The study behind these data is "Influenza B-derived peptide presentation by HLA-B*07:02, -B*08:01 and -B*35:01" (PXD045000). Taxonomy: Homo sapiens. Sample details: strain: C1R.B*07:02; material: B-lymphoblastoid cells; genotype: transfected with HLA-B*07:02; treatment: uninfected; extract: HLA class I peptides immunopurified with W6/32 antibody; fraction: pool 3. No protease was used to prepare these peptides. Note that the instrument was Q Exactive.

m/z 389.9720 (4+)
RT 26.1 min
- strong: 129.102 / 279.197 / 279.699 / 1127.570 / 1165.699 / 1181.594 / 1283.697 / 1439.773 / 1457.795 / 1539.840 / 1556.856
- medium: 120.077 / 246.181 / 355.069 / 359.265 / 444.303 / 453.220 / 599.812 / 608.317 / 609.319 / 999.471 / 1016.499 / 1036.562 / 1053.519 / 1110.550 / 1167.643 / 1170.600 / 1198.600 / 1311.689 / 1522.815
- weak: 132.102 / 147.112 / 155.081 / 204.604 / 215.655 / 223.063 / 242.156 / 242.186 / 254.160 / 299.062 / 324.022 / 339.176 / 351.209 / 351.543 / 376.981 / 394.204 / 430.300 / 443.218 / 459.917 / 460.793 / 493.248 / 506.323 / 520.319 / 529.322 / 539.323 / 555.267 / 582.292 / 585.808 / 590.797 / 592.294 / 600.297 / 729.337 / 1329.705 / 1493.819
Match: (pyro)-QARNFERNKAIKV
Probability: 99%
Mods: cyclisation to pyroglutamate on the N-terminus
Formula: C68H113N23O19
Precursor error: +0.4 ppm
Bond coverage: 10 of 12
Source protein: C-C chemokine receptor type 7 (CCR7, P32248)
Protein positions: 252-264
Observed mass: 1555.859 Da
Fragment annotation: a2+ (155.08); y4++ (215.66); y2+ (246.18); y5++ (279.70); b3+ (339.18); y3+ (359.27); y4+ (430.30); b7++ (443.22); b4+ (453.22); b10-H2O++ (590.80); b10++ (599.81); b5+ (600.30); b6+ (729.34); b8+ (999.47); b9-NH3+ (1110.55); b9+ (1127.57); b10-NH3+ (1181.59); b10+ (1198.60); a11+ (1283.70); b11+ (1311.69); b12+ (1439.77); precursor+ (1556.86)